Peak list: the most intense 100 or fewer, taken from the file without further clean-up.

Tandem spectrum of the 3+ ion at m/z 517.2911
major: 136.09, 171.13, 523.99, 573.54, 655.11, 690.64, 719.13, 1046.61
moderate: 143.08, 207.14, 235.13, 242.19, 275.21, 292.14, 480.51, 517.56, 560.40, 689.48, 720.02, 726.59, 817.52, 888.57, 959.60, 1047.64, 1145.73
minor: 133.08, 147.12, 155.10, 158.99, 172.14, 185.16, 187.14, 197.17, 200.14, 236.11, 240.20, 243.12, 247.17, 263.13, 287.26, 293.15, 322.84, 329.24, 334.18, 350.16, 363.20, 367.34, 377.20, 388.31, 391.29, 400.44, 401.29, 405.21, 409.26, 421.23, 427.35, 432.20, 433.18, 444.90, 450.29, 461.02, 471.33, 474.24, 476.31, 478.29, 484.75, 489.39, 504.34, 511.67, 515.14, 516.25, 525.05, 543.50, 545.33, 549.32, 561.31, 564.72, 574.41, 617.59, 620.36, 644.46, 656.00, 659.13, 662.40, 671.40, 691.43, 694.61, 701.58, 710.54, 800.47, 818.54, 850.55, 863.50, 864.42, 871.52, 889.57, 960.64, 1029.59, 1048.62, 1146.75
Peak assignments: 147.12 [y(1)], 275.21 [y(2)], 388.31 [y(3)], 489.39 [y(4)], 560.40 [y(5)], 689.48 [y(6)], 817.52 [y(7)], 409.26 [y(7)++], 888.57 [y(8)], 444.90 [y(8)++], 959.60 [y(9)], 480.51 [y(9)++], 1046.61 [y(10)], 523.99 [y(10)++], 1145.73 [y(11)], 573.54 [y(11)++], 655.11 [y(12)++], 690.64 [y(13)++], 719.13 [y(14)++], 171.13 [b(2)], 242.19 [b(3)], 405.21 [b(4)], 504.34 [b(5)], 662.40 [b(7)], 671.40 [y(6)-H2O], 400.44 [y(7)-H2O++], 143.08 [a(2)], 136.09 [Imm-Y], 561.31 [y(5) M+1], 818.54 [y(7) M+1], 889.57 [y(8) M+1], 960.64 [y(9) M+1], 1047.64 [y(10) M+1], 1146.75 [y(11) M+1]
Rank 1: LGAYVSAAQEATIKK
Probability: 0.99
Modifications: none; Theoretical neutral mass: 1548.8512 Da; Mass error: +0.2 ppm; Matched intensity: 66%; Bonds covered: 14 of 14; Protein: Large ribosomal subunit protein bL35 (rpmI, B8I168); Location: 46-60; Species: Ruminiclostridium cellulolyticum; Measured neutral mass: 1548.851 Da; Stretches of unproven order: none

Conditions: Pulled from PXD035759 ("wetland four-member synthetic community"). Sample conditions: organism: Ruminiclostridium cellulolyticum + Desulfovibrio vulgaris + Methanospirillum hungatei + Methanosaeta concilii; strain: H10 + Hildenborough + JF-1 + GP6; material: cells (quad-culture cell pellet); medium: modified VM medium with 10 g/L cellulose. The proteins were cleaved with trypsin. Mass spectrometer: LTQ Orbitrap Elite. Fragmentation method: HCD. MS2 resolution: low (0.5 m/z tolerance).